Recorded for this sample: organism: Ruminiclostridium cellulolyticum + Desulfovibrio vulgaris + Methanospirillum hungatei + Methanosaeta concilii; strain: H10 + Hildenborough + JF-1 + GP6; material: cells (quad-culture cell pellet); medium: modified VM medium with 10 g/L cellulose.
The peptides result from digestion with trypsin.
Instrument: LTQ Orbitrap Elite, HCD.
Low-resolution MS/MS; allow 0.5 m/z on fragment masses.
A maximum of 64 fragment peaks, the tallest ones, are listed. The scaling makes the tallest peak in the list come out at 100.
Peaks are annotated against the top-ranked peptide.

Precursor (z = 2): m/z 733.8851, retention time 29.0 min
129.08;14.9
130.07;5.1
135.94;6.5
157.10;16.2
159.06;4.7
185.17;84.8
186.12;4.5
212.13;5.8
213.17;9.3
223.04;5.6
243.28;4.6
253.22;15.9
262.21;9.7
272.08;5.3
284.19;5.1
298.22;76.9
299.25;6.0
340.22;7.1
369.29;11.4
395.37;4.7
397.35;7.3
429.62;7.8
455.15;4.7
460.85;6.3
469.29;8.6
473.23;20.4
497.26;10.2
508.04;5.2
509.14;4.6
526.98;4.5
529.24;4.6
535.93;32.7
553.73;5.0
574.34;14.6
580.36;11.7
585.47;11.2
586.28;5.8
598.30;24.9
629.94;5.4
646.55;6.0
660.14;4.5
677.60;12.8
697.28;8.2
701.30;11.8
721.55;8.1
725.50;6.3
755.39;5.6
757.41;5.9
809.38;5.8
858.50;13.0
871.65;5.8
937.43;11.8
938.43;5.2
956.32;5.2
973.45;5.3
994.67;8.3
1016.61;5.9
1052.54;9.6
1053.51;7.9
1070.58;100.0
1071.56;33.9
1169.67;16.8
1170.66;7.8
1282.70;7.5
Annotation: 1070.58 -> y(9) | 185.17 -> b(2) | 298.22 -> b(3) | 1071.56 -> y(9) isotope | 535.93 -> y(9)++ | 473.23 -> y(4) | 1169.67 -> y(10) | 157.10 -> a(2) | 574.34 -> y(5) | 858.50 -> y(7) | 677.60 -> y(12)++ | 369.29 -> a(4) | 585.47 -> y(10)++ | 262.21 -> y(2) | 1052.54 -> y(9)-H2O | 994.67 -> b(9) | 721.55 -> y(6) | 1170.66 -> y(10) isotope | 1282.70 -> y(11) | 397.35 -> b(4) | 973.45 -> y(8)
Peptide call: IAIVPDHFTPNKD [high, 99%]
Calculated monoisotopic mass: 1465.7565 Da
Mass error: -0.6 ppm
Intensity explained: 62%
Bonds covered: 10 of 12
From protein: 3-isopropylmalate dehydratase large subunit (leuC, B8I4G0)
Organism: Ruminiclostridium cellulolyticum
Cleavage: one end was not made by the enzyme